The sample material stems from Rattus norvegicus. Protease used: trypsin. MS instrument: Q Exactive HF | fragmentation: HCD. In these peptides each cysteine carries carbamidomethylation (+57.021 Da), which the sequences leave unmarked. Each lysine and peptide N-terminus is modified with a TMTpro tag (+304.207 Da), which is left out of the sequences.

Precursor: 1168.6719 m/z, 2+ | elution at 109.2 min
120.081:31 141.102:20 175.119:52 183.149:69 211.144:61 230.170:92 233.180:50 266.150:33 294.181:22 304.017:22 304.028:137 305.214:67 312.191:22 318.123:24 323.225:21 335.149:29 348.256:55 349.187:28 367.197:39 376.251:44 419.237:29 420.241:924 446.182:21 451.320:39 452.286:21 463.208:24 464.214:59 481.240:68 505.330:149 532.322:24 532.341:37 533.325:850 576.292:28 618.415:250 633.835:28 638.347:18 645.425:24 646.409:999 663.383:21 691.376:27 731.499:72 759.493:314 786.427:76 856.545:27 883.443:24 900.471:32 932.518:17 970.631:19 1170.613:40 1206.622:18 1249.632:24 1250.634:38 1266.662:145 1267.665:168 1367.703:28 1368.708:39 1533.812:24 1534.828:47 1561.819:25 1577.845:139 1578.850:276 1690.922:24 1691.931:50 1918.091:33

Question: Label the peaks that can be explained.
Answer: 646.409 (b3) | 420.241 (b1) | 533.325 (b2) | 759.493 (b4) | 618.415 (a3) | 1267.665 (y11 13C) | 505.330 (a2) | 1266.662 (y11) | 1577.845 (y14) | 786.427 (y6) | 731.499 (a4) | 183.149 (int(LP-CO)) | 481.240 (int(PPATN)) | 305.214 (cleaved tag) | 211.144 (int(LP)) | 175.119 (y1) | 1368.708 (y12 13C) | 367.197 (int(TPPA)) | 266.150 (int(PPA)) | 900.471 (y7) | 335.149 (y2) | 1367.703 (y12) | 576.292 (y4) | 633.835 (y11++) | 856.545 (b5) | 883.443 (y7-NH3) | 318.123 (y2-NH3) | 1690.922 (y15) | 1249.632 (y11-NH3) | 463.208 (y3) | 294.181 (int(PIT-H2O)) | 312.191 (int(PIT)) | 452.286 (int(PLLQ)) | 446.182 (y3-NH3)

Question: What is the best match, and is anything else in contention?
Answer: DLLLPITPPATNPLLQCR [0.99]

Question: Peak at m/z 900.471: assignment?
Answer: m/z: 900.471 | Ion: y7 | Description: the last 7 residues (NPLLQCR), charge 1+

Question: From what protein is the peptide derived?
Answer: RCG20363, isoform CRA_a (Mtarc1, A6JGP5), residues 136 to 153.

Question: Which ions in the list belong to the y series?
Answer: y1, y2, y3, y4, y6, y7, y11, y12, y14 and y15.